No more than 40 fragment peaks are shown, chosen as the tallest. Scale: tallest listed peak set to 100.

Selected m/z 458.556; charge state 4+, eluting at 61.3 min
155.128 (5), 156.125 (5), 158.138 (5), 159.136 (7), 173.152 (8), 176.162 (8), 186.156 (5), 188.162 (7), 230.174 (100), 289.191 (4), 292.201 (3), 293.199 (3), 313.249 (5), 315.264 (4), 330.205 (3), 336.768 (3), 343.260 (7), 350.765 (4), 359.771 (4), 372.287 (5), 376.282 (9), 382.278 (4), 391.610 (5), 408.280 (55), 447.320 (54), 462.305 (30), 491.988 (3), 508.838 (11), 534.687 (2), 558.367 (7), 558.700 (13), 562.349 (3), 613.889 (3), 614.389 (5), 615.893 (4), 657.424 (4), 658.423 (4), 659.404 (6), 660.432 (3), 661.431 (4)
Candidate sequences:
1. (+229.16)-LK(+229.16)DK(+229.16)PDAK(+229.16): 99%
Modifications: a TMT 6/10/11-plex tag on the N-terminus, a TMT 6/10/11-plex tag on K2, a TMT 6/10/11-plex tag on K4 and a TMT 6/10/11-plex tag on K8; Chemical formula: C72[13C]16H151N15[15N]4O21; Theoretical neutral mass: 1830.1750 Da; Share of listed intensity explained: 69%; Cleavages seen: 7 of 7; Protein match: Formate--tetrahydrofolate ligase 1 (fhs1, Q251P8); Protein positions: 48-55; Protein's organism: Desulfitobacterium hafniense; Order taken from the database: none
Annotation: 230.174 intact tag, 408.280 b3^2, 447.320 y2, 462.305 b6^3, 508.838 y5^2, 376.282 y1, 343.260 b1, 659.404 y4, 391.610 b4^3, 350.765 b2^2, 315.264 a1, 330.205 y4^2, 562.349 y3

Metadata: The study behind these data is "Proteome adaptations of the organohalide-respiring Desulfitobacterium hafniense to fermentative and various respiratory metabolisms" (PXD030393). This sample is of Desulfitobacterium hafniense DCB-2 origin. Recorded for this sample: strain: DCB-2; material: cells; extract: OFF-Gel peptide fraction; fraction: 11. Proteins were proteolysed with trypsin. Spectra were recorded on Orbitrap Fusion Lumos using HCD fragmentation.